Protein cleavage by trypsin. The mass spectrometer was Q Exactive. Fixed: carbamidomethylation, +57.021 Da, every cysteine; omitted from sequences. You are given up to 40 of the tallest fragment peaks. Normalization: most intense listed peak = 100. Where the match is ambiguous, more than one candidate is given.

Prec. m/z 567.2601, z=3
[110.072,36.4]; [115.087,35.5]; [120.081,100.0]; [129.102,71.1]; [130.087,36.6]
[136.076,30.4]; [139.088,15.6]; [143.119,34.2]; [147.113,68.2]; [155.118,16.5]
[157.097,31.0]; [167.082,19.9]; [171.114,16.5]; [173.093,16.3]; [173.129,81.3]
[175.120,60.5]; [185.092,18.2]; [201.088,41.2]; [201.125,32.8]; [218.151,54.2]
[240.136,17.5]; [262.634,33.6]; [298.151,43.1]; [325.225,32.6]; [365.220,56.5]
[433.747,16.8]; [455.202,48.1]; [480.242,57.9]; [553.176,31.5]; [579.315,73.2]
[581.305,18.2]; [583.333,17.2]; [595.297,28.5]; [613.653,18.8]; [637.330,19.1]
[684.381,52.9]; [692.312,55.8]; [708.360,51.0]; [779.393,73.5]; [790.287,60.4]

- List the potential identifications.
  DNRS(+79.97)PASLAEVDFAK [99%]

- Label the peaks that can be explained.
  imm F: 120.081
y1-H2O: 129.102
y1-NH3: 130.087
y1: 147.113
int. AE-CO: 173.093
int. AE: 201.088
y2-NH3: 201.125
y2: 218.151
y3: 365.220
b4-H3PO4: 455.202
y4: 480.242
b4: 553.176
y5: 579.315
y6: 708.360
y7: 779.393
b7-H2O: 790.287

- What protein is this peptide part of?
  UBA/TS-N domain-containing protein (NCU03622, Q1K7R1), residues 469 to 483.